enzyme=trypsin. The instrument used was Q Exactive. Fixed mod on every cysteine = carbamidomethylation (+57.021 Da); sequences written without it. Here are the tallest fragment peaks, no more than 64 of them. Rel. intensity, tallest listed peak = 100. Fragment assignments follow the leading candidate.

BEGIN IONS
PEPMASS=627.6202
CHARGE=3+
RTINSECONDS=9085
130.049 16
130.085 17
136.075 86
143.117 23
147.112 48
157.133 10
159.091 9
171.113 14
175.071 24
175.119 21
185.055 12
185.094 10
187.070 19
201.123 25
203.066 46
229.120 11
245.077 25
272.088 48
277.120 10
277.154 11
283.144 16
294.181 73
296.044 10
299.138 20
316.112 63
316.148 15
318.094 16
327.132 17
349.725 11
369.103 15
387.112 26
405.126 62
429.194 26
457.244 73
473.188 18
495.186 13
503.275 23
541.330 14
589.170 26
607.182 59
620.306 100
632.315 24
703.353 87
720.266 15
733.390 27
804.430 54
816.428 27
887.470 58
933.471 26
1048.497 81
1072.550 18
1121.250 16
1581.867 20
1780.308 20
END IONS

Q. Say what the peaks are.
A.
147.11,y1
294.18,y2
457.24,y3
620.31,y4
733.39,y5
804.43,y6
933.47,y7
1048.50,y8
203.07,b2
405.13,b4
607.18,b6
720.27,b7
130.09,y1-17
277.15,y2-17
185.06,b2-18
272.09,b3-18
387.11,b4-18
589.17,b6-18
175.07,a2
201.12,int(DI-28)
229.12,int(DI)
245.08,int(DE)
299.14,int(YY-28)
316.11,int(DEA)
316.15,int(SDI)
318.09,int(DSD)
327.13,int(YY)
429.19,int(IDEA)
136.08,imm. Y

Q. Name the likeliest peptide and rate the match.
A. DSSDSDIIDEAIYYFK 99%

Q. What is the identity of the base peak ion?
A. Assignment for m/z 620.306: y4, i.e. the last 4 residues (YYFK), charge 1+.

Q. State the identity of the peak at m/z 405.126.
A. The signal at m/z 405.126 is annotated b4: the first 4 residues (DSSD), charge 1+.